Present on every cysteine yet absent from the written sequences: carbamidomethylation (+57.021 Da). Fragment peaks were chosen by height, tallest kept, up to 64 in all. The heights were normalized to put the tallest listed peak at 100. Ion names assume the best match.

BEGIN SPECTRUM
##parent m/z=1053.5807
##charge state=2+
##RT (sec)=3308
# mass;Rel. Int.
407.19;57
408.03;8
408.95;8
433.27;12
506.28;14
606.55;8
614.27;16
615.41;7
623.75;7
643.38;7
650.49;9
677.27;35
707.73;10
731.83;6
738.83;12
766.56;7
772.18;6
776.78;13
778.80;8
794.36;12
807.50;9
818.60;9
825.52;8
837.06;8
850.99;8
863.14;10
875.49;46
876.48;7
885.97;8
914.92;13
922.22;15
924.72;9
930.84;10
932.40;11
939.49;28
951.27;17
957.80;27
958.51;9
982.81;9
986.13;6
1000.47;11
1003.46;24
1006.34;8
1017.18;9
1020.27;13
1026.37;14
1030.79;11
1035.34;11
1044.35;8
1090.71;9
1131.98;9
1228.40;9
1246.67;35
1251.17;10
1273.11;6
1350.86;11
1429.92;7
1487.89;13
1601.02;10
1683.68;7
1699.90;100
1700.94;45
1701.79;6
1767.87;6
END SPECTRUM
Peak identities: 407.19 y3, 408.03 y3 13C, 433.27 b3, 506.28 y4, 623.75 b10^2, 677.27 b5, 875.49 b7, 876.48 b7 13C, 958.51 y8-17, 1003.46 b8, 1246.67 b10, 1429.92 y12, 1487.89 b12, 1699.90 b14, 1700.94 b14 13C
Sequence: RFEEDVVQKDIQLVPYK (very strong)
Mods: none; Calculated mass: 2105.1157 Da; Precursor error: +14.8 ppm; Bond coverage: 8 of 16; Precursor neutral mass: 2105.147 Da; Order taken from the database: R1-E3, E4-D5, K9-D10, I11-Q12, P15-K17

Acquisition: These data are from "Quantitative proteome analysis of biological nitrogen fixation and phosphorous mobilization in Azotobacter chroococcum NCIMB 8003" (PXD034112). Cells washed in phosphate buffer, sonicated, proteins precipitated with 2D Clean-Up kit, resuspended in urea buffer; label-free LC-MS/MS on Orbitrap Fusion. Conditions of this sample: organism: Azotobacter chroococcum; strain: NCIMB 8003; material: cells. Peptides were produced with trypsin as the protease. Instrument = Orbitrap Fusion; fragmentation = CID. The fragment scans are low resolution (about ±0.5 m/z).